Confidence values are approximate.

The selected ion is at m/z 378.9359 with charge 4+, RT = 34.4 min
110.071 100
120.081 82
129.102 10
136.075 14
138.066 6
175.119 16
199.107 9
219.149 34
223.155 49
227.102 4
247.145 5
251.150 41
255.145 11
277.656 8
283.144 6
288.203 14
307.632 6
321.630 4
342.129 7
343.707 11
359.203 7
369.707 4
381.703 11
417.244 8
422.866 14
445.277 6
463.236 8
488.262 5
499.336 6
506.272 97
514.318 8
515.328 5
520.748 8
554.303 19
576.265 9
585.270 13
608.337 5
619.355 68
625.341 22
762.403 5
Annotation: 175.119: y1 +R, 288.203: y2 +I, 417.244: y3 +E, 554.303: y4 +H, 277.656: y4(2+), 625.341: y5 +A, 762.403: y6 +H, 381.703: y6(2+), 463.236: y7(2+) +Y, 520.748: y8(2+) +D, 585.270: y9(2+) +E, 422.866: y10(3+) +P, 247.145: b2 +FV, 576.265: y9-H2O(2+), 219.149: a2, 199.107: internal PE-CO, 227.102: internal PE, 342.129: internal PED, 110.071: immonium H, 120.081: immonium F, 136.075: immonium Y
Peptide call: FVPEDYHAHEIR
Confidence in the match: 0.99
PTMs: none | Elemental formula: C69H97N19O20 | Calculated monoisotopic mass: 1511.7157 Da | Error: -0.8 ppm | Explained intensity: 54% | Order not shown by the fragments: F1-V2

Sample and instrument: The protease used was trypsin. Instrument used: Orbitrap Fusion. Fragmentation used: HCD.